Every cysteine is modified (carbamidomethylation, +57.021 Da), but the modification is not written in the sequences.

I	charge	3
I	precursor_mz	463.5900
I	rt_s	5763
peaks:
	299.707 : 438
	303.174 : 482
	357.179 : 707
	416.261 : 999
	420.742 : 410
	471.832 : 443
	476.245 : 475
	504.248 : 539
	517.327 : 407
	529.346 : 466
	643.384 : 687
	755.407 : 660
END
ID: LQDFIENLLQR [99%]
Modified residues: none
Theoretical neutral mass: 1387.7460 Da
Matched intensity: 68%
Cleavages seen: 6 of 10
Residues whose order the peaks leave open: L1-D3, I5-E6, Q10-R11
Interpreted peaks:
mz,ion
303.174,y2
357.179,b3
416.261,y3
504.248,b4
529.346,y4
643.384,y5
755.407,y6-17

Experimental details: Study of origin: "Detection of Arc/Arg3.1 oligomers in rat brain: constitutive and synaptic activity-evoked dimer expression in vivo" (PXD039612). The sample analysed here came from Rattus norvegicus. Digestion of the proteins employed trypsin. Run on Orbitrap Exploris 480, fragmented with HCD.